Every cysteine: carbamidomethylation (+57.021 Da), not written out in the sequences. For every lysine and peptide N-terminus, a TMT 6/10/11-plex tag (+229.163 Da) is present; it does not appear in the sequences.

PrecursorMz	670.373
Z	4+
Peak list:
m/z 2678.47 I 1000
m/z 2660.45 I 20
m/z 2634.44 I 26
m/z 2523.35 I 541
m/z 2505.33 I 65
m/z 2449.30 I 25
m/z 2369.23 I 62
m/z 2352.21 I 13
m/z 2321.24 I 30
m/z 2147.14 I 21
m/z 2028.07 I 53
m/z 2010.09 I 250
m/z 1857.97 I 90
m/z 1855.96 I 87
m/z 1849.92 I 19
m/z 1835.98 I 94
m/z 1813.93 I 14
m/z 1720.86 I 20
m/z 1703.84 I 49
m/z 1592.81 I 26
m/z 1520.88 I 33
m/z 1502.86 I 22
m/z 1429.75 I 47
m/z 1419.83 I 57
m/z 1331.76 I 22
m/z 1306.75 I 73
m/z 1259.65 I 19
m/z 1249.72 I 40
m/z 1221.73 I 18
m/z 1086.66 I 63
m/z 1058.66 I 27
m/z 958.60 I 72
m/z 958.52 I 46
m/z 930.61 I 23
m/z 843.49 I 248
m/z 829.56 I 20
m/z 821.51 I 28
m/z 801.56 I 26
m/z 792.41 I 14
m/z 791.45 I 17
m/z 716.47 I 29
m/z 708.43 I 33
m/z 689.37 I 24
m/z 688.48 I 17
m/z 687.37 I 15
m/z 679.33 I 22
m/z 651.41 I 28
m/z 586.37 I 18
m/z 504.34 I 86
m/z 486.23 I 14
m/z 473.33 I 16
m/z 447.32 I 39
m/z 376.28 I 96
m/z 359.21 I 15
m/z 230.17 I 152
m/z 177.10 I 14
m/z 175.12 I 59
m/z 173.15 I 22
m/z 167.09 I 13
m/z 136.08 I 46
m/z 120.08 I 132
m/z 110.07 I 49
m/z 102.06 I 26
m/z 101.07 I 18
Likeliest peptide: EKIEQYGLTAEDLGFGAK, carrying a sodium ion in place of a proton (+21.982 Da) at an undetermined site (90%)
Source protein: H-NS histone family protein (H16_B0227, Q0K4P6) | Species: Cupriavidus necator
Identified fragments: [(376.28, "y1+"), (447.32, "y2+"), (504.34, "y3+"), (651.41, "y4+"), (708.43, "y5+"), (821.51, "y6+"), (958.52, "y7+"), (1259.65, "y10+"), (1429.75, "y12+"), (1592.81, "y13+"), (1720.86, "y14+"), (1849.92, "y15+"), (359.21, "b1+"), (716.47, "b2+"), (829.56, "b3+"), (958.60, "b4+"), (1086.66, "b5+"), (1249.72, "b6+"), (1306.75, "b7+"), (1419.83, "b8+"), (1520.88, "b9+"), (1857.97, "b12+"), (2028.07, "b14+"), (1703.84, "y14-NH3+"), (1502.86, "b9-H2O+"), (688.48, "a2+"), (801.56, "a3+"), (930.61, "a4+"), (1058.66, "a5+"), (1221.73, "a6+"), (2678.47, "precursor+"), (101.07, "imm Q"), (102.06, "imm E"), (120.08, "imm F"), (136.08, "imm Y"), (230.17, "tag ion")]

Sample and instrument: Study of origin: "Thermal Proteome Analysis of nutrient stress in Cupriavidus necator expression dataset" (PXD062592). The analysed material came from Cupriavidus necator H16. Experimental condition: strain: H16; material: cells. Peptides were produced with trypsin as the protease. The spectra were recorded on Q Exactive. Where isotope peaks gave a fragment's charge, it was converted to its singly charged m/z.